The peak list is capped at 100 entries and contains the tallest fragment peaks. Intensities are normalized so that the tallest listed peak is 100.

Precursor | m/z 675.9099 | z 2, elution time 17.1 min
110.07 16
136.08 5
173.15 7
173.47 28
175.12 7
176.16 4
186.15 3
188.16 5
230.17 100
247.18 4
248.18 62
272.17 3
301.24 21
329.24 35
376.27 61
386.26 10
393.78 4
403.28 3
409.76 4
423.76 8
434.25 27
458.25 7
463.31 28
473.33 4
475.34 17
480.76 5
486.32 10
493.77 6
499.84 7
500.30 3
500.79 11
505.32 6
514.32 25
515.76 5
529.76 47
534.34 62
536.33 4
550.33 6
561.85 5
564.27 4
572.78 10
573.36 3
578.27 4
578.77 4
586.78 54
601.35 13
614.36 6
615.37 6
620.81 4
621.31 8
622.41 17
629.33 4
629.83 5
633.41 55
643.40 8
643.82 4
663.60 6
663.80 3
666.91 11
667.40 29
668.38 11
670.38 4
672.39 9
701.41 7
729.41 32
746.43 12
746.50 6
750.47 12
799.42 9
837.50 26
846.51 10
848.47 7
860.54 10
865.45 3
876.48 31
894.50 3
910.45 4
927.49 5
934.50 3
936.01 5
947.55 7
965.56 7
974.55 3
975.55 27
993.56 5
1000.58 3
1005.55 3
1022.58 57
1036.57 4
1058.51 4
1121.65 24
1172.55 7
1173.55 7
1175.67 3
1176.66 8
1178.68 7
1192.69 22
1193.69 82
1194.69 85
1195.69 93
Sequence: [TMT6plex]-VGQSQFVK[TMT6plex]
Estimated probability: 0.99
Modifications: a TMT 6/10/11-plex tag on the N-terminus and a TMT 6/10/11-plex tag on K8 | Formula: C56[13C]8H105N13[15N]2O16 | Theoretical neutral mass: 1349.8073 Da | Precursor mass error: -1.5 ppm | Cleavages seen: 7 of 7 | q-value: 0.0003 | Measured neutral mass: 1349.805 Da | Residues whose order the peaks leave open: none
Annotation: 230.17 is cleaved tag, 301.24 is a1, 329.24 is b1, 376.27 is y1, 386.26 is b2, 475.34 is y2, 486.32 is a3, 514.32 is b3, 573.36 is a4, 601.35 is b4, 622.41 is y3, 666.91 is precursor-H2O^2, 667.40 is precursor-NH3^2, 701.41 is a5, 729.41 is b5, 750.47 is y4, 837.50 is y5, 876.48 is b6, 947.55 is y6-H2O, 965.56 is y6, 975.55 is b7, 1005.55 is y7-NH3, 1022.58 is y7

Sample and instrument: In terms of species, the sample is from Thermochaetoides thermophila. Experimental condition: strain: CGMCC 3.17990; material: mycelium; medium: CCM medium; time: 3 days growth; temperature: 30, 50 and 55 °C mixed in one TMT set; fraction: 18. enzyme=trypsin. Spectra were recorded on Q Exactive Plus using HCD fragmentation.